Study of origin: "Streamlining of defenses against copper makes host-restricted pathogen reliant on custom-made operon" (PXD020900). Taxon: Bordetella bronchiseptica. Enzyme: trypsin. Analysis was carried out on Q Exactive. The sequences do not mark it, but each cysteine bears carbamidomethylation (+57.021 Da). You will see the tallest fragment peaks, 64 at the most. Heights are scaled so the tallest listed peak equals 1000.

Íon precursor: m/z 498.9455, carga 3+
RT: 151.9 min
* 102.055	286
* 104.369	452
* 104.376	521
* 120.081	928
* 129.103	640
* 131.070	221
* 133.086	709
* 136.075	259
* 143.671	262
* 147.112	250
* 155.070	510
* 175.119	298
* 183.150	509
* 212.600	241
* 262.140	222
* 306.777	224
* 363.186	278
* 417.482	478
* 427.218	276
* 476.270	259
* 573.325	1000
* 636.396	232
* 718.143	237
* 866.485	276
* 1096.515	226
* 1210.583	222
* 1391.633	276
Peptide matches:
  KVFFLASEPLTDK [0.90]
Monoisotopic mass: 1493.8130 Da; Error: +1.1 ppm; Explained intensity: 40%; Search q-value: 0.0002; Protein match: Receptor family ligand-binding protein (L490_1548, A0ABR4R950); Position in protein: 119-131; Protein's organism: Bordetella bronchiseptica; Order taken from the database: K1-E8
Peak identities:
147.112 y1
262.140 y2
363.186 y3
476.270 y4
573.325 y5
129.103 y1-H2O
427.218 SEPL internal
102.055 imm E
120.081 imm F